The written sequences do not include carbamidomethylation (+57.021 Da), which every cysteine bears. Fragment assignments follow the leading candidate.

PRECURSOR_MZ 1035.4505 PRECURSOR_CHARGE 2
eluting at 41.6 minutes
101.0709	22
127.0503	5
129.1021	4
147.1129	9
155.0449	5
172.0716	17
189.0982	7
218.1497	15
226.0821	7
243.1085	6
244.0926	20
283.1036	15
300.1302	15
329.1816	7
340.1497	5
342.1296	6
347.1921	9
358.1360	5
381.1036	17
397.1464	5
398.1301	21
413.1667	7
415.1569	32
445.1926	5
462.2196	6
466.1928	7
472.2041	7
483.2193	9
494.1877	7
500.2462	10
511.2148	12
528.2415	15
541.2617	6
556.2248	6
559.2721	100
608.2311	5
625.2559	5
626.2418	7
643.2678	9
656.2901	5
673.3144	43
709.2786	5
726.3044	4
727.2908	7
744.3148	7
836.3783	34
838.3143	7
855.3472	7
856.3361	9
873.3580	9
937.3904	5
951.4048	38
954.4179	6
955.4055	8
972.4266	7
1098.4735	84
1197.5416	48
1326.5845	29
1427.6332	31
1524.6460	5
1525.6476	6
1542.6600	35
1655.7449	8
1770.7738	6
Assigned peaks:
147.1129  y1 +K
218.1497  y2 +A
347.1921  y3 +E
462.2196  y4 +D
559.2721  y5 +P
673.3144  y6 +N
836.3783  y7 +Y
951.4048  y8 +D
1098.4735  y9 +F
1197.5416  y10 +V
1326.5845  y11 +E
1427.6332  y12 +T
1542.6600  y13 +D
1655.7449  y14 +L
1770.7738  y15 +D
172.0716  b2 +GN
300.1302  b3 +Q
415.1569  b4 +D
528.2415  b5 +L
643.2678  b6 +D
744.3148  b7 +T
873.3580  b8 +E
972.4266  b9 +V
129.1021  y1-H2O
329.1816  y3-H2O
445.1926  y4-NH3
541.2617  y5-H2O
656.2901  y6-NH3
1524.6460  y13-H2O
155.0449  b2-NH3
283.1036  b3-NH3
397.1464  b4-H2O
398.1301  b4-NH3
511.2148  b5-NH3
625.2559  b6-H2O
626.2418  b6-NH3
726.3044  b7-H2O
727.2908  b7-NH3
855.3472  b8-H2O
856.3361  b8-NH3
954.4179  b9-H2O
955.4055  b9-NH3
500.2462  a5
243.1085  internal-NQ
244.0926  internal-QD
342.1296  internal-PDE
358.1360  internal-NQD
413.1667  internal-PDEA
472.2041  internal-QDLD
101.0709  immonium Q
1525.6476  y13-H2O iso1
Possible sequences:
* GNQDLDTEVFDYNPDEAK, probability 99%
PTMs: none
Formula: C88H128N22O36
Monoisotopic mass: 2068.8862 Da
Mass error: +0.1 ppm
Explained intensity: 90%
Cleavages seen: 16 of 17
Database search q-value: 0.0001
Observed mass: 2068.886 Da
Order not shown by the fragments: G1-N2

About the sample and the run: Enzyme: trypsin. Tandem mass spectra were obtained on Orbitrap Exploris 480 by means of HCD fragmentation.